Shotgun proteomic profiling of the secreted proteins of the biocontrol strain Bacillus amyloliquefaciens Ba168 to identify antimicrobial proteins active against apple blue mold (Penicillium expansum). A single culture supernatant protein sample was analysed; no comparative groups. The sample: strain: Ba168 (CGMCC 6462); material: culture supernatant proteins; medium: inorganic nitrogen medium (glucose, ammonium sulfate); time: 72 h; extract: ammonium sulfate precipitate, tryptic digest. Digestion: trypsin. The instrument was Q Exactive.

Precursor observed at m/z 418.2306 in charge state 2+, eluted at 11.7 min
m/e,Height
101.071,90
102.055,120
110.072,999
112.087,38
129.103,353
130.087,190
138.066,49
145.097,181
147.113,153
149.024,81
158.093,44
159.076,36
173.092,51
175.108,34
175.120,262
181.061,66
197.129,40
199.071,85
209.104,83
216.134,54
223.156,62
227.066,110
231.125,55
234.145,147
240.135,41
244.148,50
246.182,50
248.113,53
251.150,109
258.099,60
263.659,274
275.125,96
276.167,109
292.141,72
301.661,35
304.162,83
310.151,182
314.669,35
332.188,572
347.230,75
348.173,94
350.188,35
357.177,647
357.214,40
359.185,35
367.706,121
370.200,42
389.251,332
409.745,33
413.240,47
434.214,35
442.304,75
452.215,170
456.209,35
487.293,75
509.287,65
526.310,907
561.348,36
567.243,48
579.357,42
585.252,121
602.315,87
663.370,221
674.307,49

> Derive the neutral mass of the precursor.
Applying (m/z − 1.00728) × 2 yields 834.447 Da.

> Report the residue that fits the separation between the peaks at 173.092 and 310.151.
They sit 137.059 apart, and that matches histidine (H) (residue mass 137.059).

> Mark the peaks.
175.120 [y1 +R]; 276.167 [y2 +T]; 389.251 [y3 +L]; 526.310 [y4 +H]; 263.659 [y4^2]; 663.370 [y5 +H]; 332.188 [y5^2]; 367.706 [y6^2 +A]; 173.092 [b2 +TA]; 310.151 [b3 +H]; 158.093 [y1-17]; 509.287 [y4-17]; 292.141 [b3-18]; 145.097 [a2]; 209.104 [internal AH]; 223.156 [internal HL-28]; 251.150 [internal HL]; 275.125 [internal HH]; 110.072 [imm H]; 112.087 [imm R-17]

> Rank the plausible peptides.
TAHHLTR
Conf.: 99%
Could also be: none

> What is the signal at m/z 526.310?
m/z 526.310 corresponds to y4, i.e. the last 4 residues (HLTR), charge 1+.

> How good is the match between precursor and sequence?
Referenced to the computed m/z of 418.2303, the error is +0.7 ppm.

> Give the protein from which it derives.
SrfAB (A0A1J0F5W7), residues 417 to 423 (shared; other genes: 3).